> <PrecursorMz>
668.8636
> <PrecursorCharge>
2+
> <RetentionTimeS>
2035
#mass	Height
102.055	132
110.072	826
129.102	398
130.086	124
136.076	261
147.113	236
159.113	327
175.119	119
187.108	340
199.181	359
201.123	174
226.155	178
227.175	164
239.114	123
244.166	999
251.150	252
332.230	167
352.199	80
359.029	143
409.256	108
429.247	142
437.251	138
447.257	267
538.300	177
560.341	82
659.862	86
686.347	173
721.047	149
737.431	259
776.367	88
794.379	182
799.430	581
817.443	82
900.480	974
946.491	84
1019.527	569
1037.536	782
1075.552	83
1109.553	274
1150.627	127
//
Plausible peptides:
1) SVLHTIQENAPK	99%
Precursor mass error: -1.5 ppm
Intensity explained: 74%
Bond coverage: 8 of 11
Residues whose order the peaks leave open: S1-V2, Q7-E8, N9-A10
Fragment assignments: [(102.055, "imm. E"), (110.072, "imm. H"), (129.102, "y1-H2O"), (130.086, "y1-NH3"), (147.113, "y1"), (159.113, "a2"), (187.108, "b2"), (226.155, "y2-H2O"), (239.114, "HT internal"), (244.166, "y2"), (251.150, "LH internal"), (352.199, "LHT internal"), (409.256, "a4"), (429.247, "y4"), (437.251, "b4"), (538.300, "b5"), (659.862, "p-H2O(2+)"), (686.347, "y6"), (799.430, "y7"), (900.480, "y8"), (1019.527, "y9-H2O"), (1037.536, "y9"), (1075.552, "b10-H2O"), (1150.627, "y10")]

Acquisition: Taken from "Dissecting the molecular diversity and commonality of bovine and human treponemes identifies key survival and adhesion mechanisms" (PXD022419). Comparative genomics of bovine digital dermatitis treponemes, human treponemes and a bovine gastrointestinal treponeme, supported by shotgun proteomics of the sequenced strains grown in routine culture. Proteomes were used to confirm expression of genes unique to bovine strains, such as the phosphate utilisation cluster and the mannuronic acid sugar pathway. The sample: organism: Treponema phagedenis; material: cell pellet. Digestion: trypsin. Data were collected on Q Exactive.